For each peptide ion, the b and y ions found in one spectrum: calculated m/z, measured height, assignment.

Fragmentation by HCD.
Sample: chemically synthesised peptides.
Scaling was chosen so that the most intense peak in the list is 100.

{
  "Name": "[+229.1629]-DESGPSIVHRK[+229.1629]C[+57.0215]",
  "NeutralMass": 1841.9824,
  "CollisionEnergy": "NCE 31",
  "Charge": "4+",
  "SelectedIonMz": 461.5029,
  "x": [179.048,310.183,345.197,346.707,347.878,409.239,415.237,428.247,457.257,464.771,474.240,521.313,536.306,561.272,564.829,613.355,618.293,641.866,685.382,802.378],
  "i": [3,1,14,3,1,16,25,2,2,46,23,41,4,18,100,36,52,9,1,5],
  "ann": ["y1","y5+++","b1","y3++","y6+++","y8+++","y4++","y9+++","y10+++","y5++","b2","y6++","y2","b3","y7++","y8++","b4","y9++","y10++","b6"]
}

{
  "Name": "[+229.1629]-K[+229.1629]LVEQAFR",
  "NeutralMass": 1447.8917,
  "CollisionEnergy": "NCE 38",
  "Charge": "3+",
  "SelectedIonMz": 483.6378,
  "x": [175.119,294.218,322.187,350.760,393.224,400.294,464.815,521.283,528.845,564.363,587.428,637.897,650.326,700.512,749.394,799.581,862.478,928.623,1056.682,1127.719],
  "i": [79,34,7,41,9,38,75,29,100,47,4,14,20,1,13,2,15,4,2,1],
  "ann": ["y1","b1++","y2","b2++","y3","b3++","b4++","y4","b5++","b6++","b1","b7++","y5","b2","y6","b3","y7","b4","b5","b6"]
}

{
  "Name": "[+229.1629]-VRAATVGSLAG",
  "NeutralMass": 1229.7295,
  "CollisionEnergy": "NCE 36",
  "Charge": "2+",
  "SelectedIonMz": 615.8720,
  "x": [147.076,260.160,329.239,364.734,414.269,442.779,486.295,542.837,578.356,627.414,728.462,827.530,884.552,902.505,971.584,1084.668],
  "i": [13,4,1,3,4,8,72,100,76,2,2,4,5,1,20,6],
  "ann": ["y2","y3","b1","b5++","b6++","b7++","b8++","b9++","b10++","b4","b5","b6","b7","y10","b8","b9"]
}

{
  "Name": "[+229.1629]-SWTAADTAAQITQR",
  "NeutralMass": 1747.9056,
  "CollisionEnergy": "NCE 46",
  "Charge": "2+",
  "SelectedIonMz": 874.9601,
  "x": [175.119,303.178,317.202,404.225,503.282,517.309,604.329,645.368,675.366,716.405,746.403,787.442,861.430,888.490,962.478,1003.517,1033.515,1074.554,1104.552,1145.591],
  "i": [71,16,100,16,34,8,40,3,41,6,19,6,41,30,12,3,10,3,5,4],
  "ann": ["y1","y2","b1","y3","b2","y4","b3","y5","b4","y6","b5","y7","b6","y8","b7","y9","b8","y10","b9","y11"]
}

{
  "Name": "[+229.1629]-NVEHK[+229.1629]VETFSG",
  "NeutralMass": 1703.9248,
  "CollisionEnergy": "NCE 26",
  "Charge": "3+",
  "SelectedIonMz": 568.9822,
  "x": [163.071,310.140,344.213,355.195,411.187,443.282,533.824,540.230,567.311,572.324,583.358,639.298,647.880,698.403,771.938,996.556],
  "i": [40,28,5,31,16,9,100,10,21,33,86,7,81,55,34,7],
  "ann": ["y2","y3","b1","b4++","y4","b2","b5++","y5","y8++","b3","b6++","y6","b7++","b8++","b9++","y7"]
}

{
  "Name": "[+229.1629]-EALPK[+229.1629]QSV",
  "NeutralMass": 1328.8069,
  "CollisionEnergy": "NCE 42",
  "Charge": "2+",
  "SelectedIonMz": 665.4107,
  "x": [118.086,333.177,359.213,430.250,499.326,543.334,563.355,606.871,640.387,690.435,787.488,900.572,971.609],
  "i": [1,2,58,100,20,82,17,9,3,8,92,10,12],
  "ann": ["y1","y3","b1","b2","b5++","b3","b6++","b7++","b4","y4","y5","y6","y7"]
}

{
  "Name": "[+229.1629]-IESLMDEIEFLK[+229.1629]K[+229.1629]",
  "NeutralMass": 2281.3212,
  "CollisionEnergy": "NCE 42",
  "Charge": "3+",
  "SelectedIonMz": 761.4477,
  "x": [343.254,367.270,376.276,423.812,472.297,497.347,559.329,561.868,618.410,672.413,682.931,733.534,740.445,803.453,805.965,846.618,862.507,906.023,918.480,954.034,970.544,993.686,1047.523,1122.729,1160.607,1235.813,1289.650,1364.855,1436.718,1479.882,1610.923],
  "i": [73,13,100,14,72,51,70,21,16,71,26,36,16,28,10,18,8,10,98,12,11,31,61,23,17,7,26,8,9,10,7],
  "ann": ["b1","y2++","y1","y3++","b2","y4++","b3","y5++","y6++","b4","y7++","y2","y8++","b5","y9++","y3","y10++","y11++","b6","b12++","y12++","y4","b7","y5","b8","y6","b9","y7","b10","y8","y9"]
}

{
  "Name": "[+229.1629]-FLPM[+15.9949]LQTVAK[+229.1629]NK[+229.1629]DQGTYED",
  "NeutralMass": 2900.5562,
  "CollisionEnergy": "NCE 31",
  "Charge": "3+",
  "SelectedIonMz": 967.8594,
  "x": [377.239,490.323,712.278,802.486,828.436,859.507,863.954,913.488,964.012,1095.650,1184.563,1206.628,1298.606],
  "i": [69,100,12,12,6,19,12,12,6,6,6,19,12],
  "ann": ["b1","b2","y6","b10++","y10++","b11++","y11++","y12++","y13++","b13++","y8","y17++","y9"]
}

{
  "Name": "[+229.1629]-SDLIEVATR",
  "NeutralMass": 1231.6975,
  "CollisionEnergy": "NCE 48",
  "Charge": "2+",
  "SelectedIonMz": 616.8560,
  "x": [175.119,276.167,317.202,347.204,432.229,446.272,545.313,575.315,658.397,688.399,787.440,801.483,886.508,916.510],
  "i": [61,9,10,8,100,26,76,5,41,4,43,17,4,3],
  "ann": ["y1","y2","b1","y3","b2","y4","b3","y5","b4","y6","b5","y7","b6","y8"]
}

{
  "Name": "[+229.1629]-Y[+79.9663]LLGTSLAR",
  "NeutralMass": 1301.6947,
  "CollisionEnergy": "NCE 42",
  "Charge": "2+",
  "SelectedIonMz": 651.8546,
  "x": [175.119,246.156,359.240,446.272,473.200,547.320,586.284,604.341,699.368,717.425,756.389,830.509,857.437,944.469,1057.553,1128.590],
  "i": [100,21,12,14,52,8,37,27,36,16,26,17,7,7,2,11],
  "ann": ["y1","y2","y3","y4","b1","y5","b2","y6","b3","y7","b4","y8","b5","b6","b7","b8"]
}

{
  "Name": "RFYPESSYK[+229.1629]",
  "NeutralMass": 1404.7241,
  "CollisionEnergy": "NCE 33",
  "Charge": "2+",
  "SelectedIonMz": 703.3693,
  "x": [304.177,376.276,467.240,470.253,539.339,626.371,693.336,713.403,939.498,1030.463,1102.562,1249.630],
  "i": [12,62,15,20,17,17,30,58,56,13,23,100],
  "ann": ["b2","y1","b3","y6++","y2","y3","b5","y4","y6","b8","y7","y8"]
}